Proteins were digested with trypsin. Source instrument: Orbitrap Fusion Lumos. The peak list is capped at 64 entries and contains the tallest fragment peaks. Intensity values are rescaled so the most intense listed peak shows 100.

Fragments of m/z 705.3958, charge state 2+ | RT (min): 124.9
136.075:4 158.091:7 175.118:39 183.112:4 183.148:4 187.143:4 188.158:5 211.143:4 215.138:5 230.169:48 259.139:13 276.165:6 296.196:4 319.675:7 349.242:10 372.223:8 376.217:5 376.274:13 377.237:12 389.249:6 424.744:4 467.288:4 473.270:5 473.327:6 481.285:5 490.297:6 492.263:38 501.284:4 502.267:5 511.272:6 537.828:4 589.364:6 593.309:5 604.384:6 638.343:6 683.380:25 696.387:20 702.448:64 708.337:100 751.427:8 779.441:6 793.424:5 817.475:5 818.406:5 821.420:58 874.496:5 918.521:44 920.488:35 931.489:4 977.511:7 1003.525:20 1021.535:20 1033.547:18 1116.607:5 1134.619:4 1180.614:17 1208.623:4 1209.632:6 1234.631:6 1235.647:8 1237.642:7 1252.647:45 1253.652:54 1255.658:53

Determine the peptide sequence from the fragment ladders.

The 2+ precursor ion, m/z 705.3958, has neutral mass 1408.777 Da.

y ions: C-terminus first, starting mass water plus a proton (19.018):
y1 175.118: +156.100 = R
y2 276.165: +101.047 = T
y3 389.249: +113.084 = L/I
y4 490.297: +101.048 = T
y5 589.364: +99.067 = V
y6 702.448: +113.084 = L/I
y7 817.475: +115.027 = D
y8 918.521: +101.046 = T
y9 1033.547: +115.026 = D
Taking the last y ion from MH+ leaves 376.24 = F with the terminal +229.16

From the N-terminus, the b series, with one proton (1.007) as its origin:
b1 377.237: +376.230 = F with the terminal +229.16
b2 492.263: +115.026 = D
b3 593.309: +101.046 = T
b4 708.337: +115.028 = D
b5 821.420: +113.083 = L/I
b6 920.488: +99.068 = V
b7 1021.535: +101.047 = T
b8 1134.619: +113.084 = L/I
From the last b ion to the whole peptide (MH+ - H2O): 257.15 = a gap (could be R + T, in either order)

It matches [+229.1629]-FDTDIVTLTR, which is 1408.776 Da by calculation. Telling L from I takes more than these masses.

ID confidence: secure
Assigned peaks:
ion	m/z
y1	175.118
y2	276.165
y3	389.249
y4	490.297
y5	589.364
y6	702.448
y7	817.475
y8	918.521
y9	1033.547
b1	377.237
b2	492.263
b3	593.309
b4	708.337
b5	821.420
b6	920.488
b7	1021.535
b8	1134.619
y1-NH3	158.091
y2-NH3	259.139
y3-NH3	372.223
y4-NH3	473.270
b7-H2O	1003.525
b8-H2O	1116.607
a1	349.242
a5	793.424
prec-H2O++	696.387
TL-CO internal	187.143
TL internal	215.138
whole tag	230.169